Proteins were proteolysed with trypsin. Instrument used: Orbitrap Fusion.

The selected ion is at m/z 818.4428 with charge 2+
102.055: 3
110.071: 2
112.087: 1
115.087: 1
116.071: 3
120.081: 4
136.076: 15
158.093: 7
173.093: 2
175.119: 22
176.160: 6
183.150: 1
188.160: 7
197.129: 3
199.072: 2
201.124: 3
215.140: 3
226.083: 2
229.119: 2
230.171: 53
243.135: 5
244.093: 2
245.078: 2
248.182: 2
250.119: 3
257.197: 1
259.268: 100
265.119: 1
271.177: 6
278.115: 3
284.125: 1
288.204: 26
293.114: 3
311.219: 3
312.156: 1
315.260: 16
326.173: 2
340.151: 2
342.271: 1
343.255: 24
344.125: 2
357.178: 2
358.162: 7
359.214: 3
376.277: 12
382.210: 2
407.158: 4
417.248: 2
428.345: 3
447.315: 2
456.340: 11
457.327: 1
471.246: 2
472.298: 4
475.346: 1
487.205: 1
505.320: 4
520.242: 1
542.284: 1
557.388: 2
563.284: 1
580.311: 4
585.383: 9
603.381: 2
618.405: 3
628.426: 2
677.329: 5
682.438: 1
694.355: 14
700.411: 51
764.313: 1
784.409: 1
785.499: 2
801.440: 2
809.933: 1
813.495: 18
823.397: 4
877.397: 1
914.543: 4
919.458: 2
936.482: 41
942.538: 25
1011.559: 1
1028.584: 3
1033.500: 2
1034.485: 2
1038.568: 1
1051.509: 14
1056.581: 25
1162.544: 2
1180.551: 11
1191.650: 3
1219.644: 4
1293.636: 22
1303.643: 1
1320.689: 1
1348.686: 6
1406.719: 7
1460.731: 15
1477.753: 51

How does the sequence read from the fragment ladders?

With a charge of 2+, the precursor at m/z 818.4428 amounts to 1634.871 Da as a neutral molecule.

y ions: C-terminus first, starting mass water plus a proton (19.018):
y1 175.119: +156.101 = R
y2 288.204: +113.085 = L/I
y3 417.248: +129.044 = E
y4 580.311: +163.063 = Y
y5 694.355: +114.044 = N
y6 823.397: +129.042 = E
y7 936.482: +113.085 = L/I
y8 1051.509: +115.027 = D
y9 1180.551: +129.042 = E
y10 1293.636: +113.085 = L/I
From the last y ion to the intact peptide (MH+): 342.24 = L/I with the terminal +229.16

b series | from N-terminus | start H+ (1.007):
b1 343.255: +342.248 = L/I with the terminal +229.16
b2 456.340: +113.085 = L/I
b3 585.383: +129.043 = E
b4 700.411: +115.028 = D
b5 813.495: +113.084 = L/I
b6 942.538: +129.043 = E
b7 1056.581: +114.043 = N
b8 1219.644: +163.063 = Y
b9 1348.686: +129.042 = E
Last b -> MH+ - H2O (whole peptide): 269.18 = tentatively L/I + R, order unknown

The peptide assignment is [+229.1629]-LLEDLENYELR, for which the calculated mass is 1634.872 Da. The masses do not tell L from I, so that choice is not read from the ladders.

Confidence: 99%
Fragment annotation: 175.119 is y1, 288.204 is y2, 417.248 is y3, 580.311 is y4, 694.355 is y5, 823.397 is y6, 936.482 is y7, 1051.509 is y8, 1180.551 is y9, 1293.636 is y10, 343.255 is b1, 456.340 is b2, 585.383 is b3, 700.411 is b4, 813.495 is b5, 942.538 is b6, 1056.581 is b7, 1219.644 is b8, 1348.686 is b9, 158.093 is y1-NH3, 271.177 is y2-NH3, 563.284 is y4-NH3, 677.329 is y5-NH3, 919.458 is y7-NH3, 1033.500 is y8-H2O, 1034.485 is y8-NH3, 1162.544 is y9-H2O, 1038.568 is b7-H2O, 315.260 is a1, 428.345 is a2, 557.388 is a3, 785.499 is a5, 914.543 is a6, 1028.584 is a7, 1191.650 is a8, 1320.689 is a9, 809.933 is p-NH3++, 201.124 is int DL-CO, 215.140 is int LE-CO, 226.083 is int EN-H2O, 229.119 is int DL, 243.135 is int LE, 244.093 is int EN, 245.078 is int ED, 250.119 is int NY-CO, 265.119 is int YE-CO, 278.115 is int NY, 293.114 is int YE, 340.151 is int LED-H2O, 357.178 is int LEN, 358.162 is int LED, 407.158 is int ENY, 471.246 is int LEDL, 487.205 is int EDLE, 520.242 is int LENY, 102.055 is E immonium, 112.087 is R-NH3 immonium, 136.076 is Y immonium, 230.171 is whole tag